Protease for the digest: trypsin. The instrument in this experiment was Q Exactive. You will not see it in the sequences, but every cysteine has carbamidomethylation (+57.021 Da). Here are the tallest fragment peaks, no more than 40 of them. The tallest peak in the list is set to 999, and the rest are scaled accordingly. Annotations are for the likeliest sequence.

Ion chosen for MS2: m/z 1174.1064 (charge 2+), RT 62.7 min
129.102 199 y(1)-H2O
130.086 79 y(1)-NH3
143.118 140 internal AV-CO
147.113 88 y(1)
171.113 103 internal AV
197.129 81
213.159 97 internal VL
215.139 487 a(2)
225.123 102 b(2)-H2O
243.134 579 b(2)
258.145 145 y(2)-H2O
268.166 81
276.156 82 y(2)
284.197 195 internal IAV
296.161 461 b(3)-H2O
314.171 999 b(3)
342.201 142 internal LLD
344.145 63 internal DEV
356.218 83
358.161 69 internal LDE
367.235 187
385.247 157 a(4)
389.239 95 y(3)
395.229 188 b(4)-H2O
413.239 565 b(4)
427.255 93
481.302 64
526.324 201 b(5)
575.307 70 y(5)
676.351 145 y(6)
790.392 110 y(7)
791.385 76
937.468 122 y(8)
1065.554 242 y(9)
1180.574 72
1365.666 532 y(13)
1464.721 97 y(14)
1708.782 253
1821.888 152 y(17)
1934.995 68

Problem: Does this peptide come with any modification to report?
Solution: Nope.

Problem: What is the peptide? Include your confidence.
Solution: EIAVLLDEVGGADKFNTGEIEK, high

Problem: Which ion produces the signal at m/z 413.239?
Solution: The identity of the m/z 413.239 peak is b(4): the first 4 residues (EIAV), charge 1+.